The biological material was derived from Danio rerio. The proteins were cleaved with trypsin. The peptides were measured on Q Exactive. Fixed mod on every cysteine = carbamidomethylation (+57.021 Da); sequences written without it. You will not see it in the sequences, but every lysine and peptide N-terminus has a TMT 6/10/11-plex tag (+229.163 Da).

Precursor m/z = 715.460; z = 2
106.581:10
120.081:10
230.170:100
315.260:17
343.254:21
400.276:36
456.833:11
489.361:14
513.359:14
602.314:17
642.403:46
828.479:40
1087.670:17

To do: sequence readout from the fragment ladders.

Precursor m/z = 715.460, charge = 2+, neutral mass = 1428.905 Da.

b ladder, read from the N-terminal end, beginning with a proton (1.007):
b1 343.254: +342.247 = L/I with the terminal +229.16
b2 400.276: +57.022 = G
b3 513.359: +113.083 = L/I
b4 642.403: +129.044 = E
b5 828.479: +186.076 = W
Subtract the last b ion from the whole peptide (MH+, less water): 583.42 = an unassigned stretch

That gives LGLEW[583.42 Da]; these steps do not settle the rest. L is written for L/I.

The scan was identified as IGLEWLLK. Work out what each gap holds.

LLK(+229.16) weighs 583.426, for the gap of 583.42.
Total: 1428.911 Da calculated, 1428.905 Da from the precursor.

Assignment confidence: 99%
Peak labels:
- y2, 489.36
- y7, 1087.67
- b1, 343.25
- b2, 400.28
- b3, 513.36
- b4, 642.40
- b5, 828.48
- a1, 315.26
- intact tag, 230.17